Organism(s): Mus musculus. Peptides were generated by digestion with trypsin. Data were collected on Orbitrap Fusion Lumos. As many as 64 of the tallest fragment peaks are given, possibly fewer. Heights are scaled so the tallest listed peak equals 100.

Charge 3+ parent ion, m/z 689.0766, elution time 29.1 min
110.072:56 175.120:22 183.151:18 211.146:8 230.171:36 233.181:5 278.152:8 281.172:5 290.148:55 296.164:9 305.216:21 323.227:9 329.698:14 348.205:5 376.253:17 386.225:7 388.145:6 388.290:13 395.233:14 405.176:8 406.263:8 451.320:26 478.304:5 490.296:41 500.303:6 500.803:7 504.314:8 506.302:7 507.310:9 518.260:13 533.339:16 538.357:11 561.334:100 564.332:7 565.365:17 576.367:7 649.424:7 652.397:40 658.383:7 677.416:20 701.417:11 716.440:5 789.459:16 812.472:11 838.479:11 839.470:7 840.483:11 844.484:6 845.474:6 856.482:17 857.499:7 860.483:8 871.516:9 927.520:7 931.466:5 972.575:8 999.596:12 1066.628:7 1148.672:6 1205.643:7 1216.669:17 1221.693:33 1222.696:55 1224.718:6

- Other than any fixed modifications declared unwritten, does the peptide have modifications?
  Yes, it is modified: a TMTpro tag on the N-terminus and a TMTpro tag on K14.

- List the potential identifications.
  (+304.21)-ANAPPTPLPLHSNK(+304.21) (almost certain)

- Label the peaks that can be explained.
  y1 451.320; y2 565.365; y3 652.397; y4 789.459; y4++ 395.233; y6 999.596; y6++ 500.303; y13++ 845.474; b1 376.253; b2 490.296; b3 561.334; b4 658.383; b6 856.482; b8 1066.628; y4-H2O++ 386.225; b6-H2O 838.479; b6-NH3 839.470; a3 533.339; int(PL-CO) 183.151; int(PL) 211.146; int(PPT-H2O) 278.152; int(PPT) 296.164; int(PLH) 348.205; int(PPTPL) 506.302; imm. H 110.072; intact tag 305.216; y6++ isotope 500.803

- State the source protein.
  WAS/WASL-interacting protein family member 2 (Wipf2, Q6PEV3), residues 186 to 199.

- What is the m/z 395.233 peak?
  Ion y4++ is the peak at m/z 395.233: the last 4 residues (HSNK), charge 2+.